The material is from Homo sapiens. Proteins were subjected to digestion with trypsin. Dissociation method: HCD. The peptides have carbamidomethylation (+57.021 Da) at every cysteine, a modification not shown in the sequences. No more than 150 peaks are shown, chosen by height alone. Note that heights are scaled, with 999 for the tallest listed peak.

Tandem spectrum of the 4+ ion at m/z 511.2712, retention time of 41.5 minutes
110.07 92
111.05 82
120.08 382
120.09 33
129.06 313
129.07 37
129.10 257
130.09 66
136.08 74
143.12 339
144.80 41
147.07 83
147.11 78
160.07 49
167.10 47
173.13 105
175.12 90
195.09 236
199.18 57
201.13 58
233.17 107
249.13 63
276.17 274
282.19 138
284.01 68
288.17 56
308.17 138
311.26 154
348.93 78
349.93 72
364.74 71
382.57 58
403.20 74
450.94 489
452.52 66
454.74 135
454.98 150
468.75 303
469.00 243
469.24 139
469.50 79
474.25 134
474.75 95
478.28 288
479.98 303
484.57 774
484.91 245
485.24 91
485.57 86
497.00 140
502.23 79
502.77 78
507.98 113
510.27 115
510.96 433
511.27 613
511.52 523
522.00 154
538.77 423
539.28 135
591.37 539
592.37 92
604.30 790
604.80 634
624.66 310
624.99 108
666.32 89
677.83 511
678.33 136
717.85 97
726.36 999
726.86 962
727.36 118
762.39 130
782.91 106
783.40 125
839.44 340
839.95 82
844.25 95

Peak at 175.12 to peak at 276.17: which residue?
The separation is 101.05, consistent with threonine (T) at residue mass 101.05.

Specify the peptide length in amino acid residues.
Residues: 17.

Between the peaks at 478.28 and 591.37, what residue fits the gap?
A residue mass of 113.08, that of leucine or isoleucine (L/I), matches the observed gap of 113.09.

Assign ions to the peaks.
y1 175.12, y2 276.17, y7^2 474.25, y8^2 538.77, y9^2 604.30, y9^3 403.20, y10^2 677.83, y11^2 726.36, y11^3 484.57, y12^2 782.91, y13^2 839.44, y15^3 624.66, y15^4 468.75, b5 478.28, b6 591.37, y11-17^2 717.85, a2 143.12, p^4 511.27, internal-GH-28 167.10, internal-GH 195.09, internal-GHL 308.17, imm. H 110.07, imm. F 120.08, y15^4 13C 469.00, y11^3 13C 484.91, y11^3 13C2 485.24, p^4 13C 511.52, y8^2 13C 539.28, b6 13C 592.37, y9^2 13C 604.80, y15^3 13C 624.99, y10^2 13C 678.33, y11^2 13C 726.86, y11^2 13C2 727.36, y13^2 13C 839.95

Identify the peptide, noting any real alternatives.
AVGHLIPFMEKEREETR (prob. 99%)